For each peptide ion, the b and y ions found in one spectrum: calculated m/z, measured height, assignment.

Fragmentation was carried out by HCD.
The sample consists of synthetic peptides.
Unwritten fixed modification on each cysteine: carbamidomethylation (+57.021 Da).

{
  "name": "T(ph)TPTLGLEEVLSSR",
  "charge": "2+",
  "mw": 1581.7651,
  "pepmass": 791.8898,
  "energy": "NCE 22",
  "x": [262.151,283.069,349.183,462.267,481.169,561.336,594.253,650.859,764.359,819.421,893.402,932.505,989.526,1102.610,1121.513,1300.711],
  "intensity": [3,20,12,10,4,4,6,100,19,14,4,5,56,10,5,18],
  "annotation": ["y2","b2","y3","y4","b4","y5","b5","y12++","b7","y7","b8","y8","y9","y10","b10","y12"]
}

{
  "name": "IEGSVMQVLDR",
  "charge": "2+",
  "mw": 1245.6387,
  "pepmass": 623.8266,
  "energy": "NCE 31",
  "x": [175.119,243.134,290.146,300.155,381.202,387.187,403.230,486.256,502.298,630.357,761.397,860.466,947.498,1004.519,1133.562],
  "intensity": [21,40,6,9,2,6,11,2,16,23,89,17,14,100,34],
  "annotation": ["y1","b2","y2","b3","y6++","b4","y3","b5","y4","y5","y6","y7","y8","y9","y10"]
}

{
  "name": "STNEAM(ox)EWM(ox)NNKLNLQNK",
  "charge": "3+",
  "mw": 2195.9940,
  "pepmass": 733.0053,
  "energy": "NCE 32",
  "x": [147.113,189.087,261.156,303.130,389.214,432.173,502.298,503.210,616.341,616.824,709.864,729.425,774.385,847.903,857.520,883.422,947.943,1004.964,1085.606],
  "intensity": [42,86,86,23,14,14,14,7,51,23,53,47,30,63,9,100,30,44,14],
  "annotation": ["y1","b2","y2","b3","y3","b4","y4","b5","y5","y10++","y11++","y6","y12++","y13++","y7","y14++","y15++","y16++","y9"]
}

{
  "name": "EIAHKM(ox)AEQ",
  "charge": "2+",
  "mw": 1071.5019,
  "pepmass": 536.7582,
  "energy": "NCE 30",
  "x": [147.076,226.119,243.134,276.119,314.171,347.156,380.176,415.695,451.230,463.724,472.237,494.192,579.325,622.286,726.360,759.345,797.397,830.383,926.440],
  "intensity": [100,2,20,8,5,2,22,51,8,13,14,4,6,19,3,19,8,35,21],
  "annotation": ["y1","b4++","b2","y2","b3","y3","y6++","y7++","b4","b8++","y8++","y4","b5","y5","b6","y6","b7","y7","b8"]
}

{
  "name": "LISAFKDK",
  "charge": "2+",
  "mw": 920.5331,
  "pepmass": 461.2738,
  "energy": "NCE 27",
  "x": [147.113,227.175,262.140,314.207,348.190,390.235,404.732,537.303,608.340,695.372,775.435,808.456],
  "intensity": [2,20,2,2,6,3,6,6,6,100,1,8],
  "annotation": ["y1","b2","y2","b3","y6++","y3","y7++","y4","y5","y6","b7","y7"]
}